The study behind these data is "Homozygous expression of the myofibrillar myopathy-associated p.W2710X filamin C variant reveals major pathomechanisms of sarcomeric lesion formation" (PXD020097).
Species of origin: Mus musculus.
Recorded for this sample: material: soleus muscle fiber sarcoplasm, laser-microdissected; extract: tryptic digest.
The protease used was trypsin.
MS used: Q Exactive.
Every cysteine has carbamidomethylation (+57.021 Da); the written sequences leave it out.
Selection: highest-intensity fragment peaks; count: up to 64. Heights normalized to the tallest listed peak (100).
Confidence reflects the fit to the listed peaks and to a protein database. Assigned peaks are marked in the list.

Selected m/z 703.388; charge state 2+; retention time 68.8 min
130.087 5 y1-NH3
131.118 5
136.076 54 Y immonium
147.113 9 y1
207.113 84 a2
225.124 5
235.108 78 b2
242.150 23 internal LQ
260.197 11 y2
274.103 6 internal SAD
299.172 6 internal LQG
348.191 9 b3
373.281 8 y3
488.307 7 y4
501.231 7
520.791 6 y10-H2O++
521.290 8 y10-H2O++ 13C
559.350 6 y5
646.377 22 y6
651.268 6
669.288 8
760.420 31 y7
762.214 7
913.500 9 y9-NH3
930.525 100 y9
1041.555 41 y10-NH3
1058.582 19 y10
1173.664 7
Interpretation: AYLQGLNSADLLK (0.99)
Modified residues: none
Calculated monoisotopic mass: 1404.7613 Da
Explained intensity: 92%
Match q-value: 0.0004
Protein: Myosin-2 (Myh2, G3UW82)
Organism: Mus musculus
Neutral mass: 1404.761 Da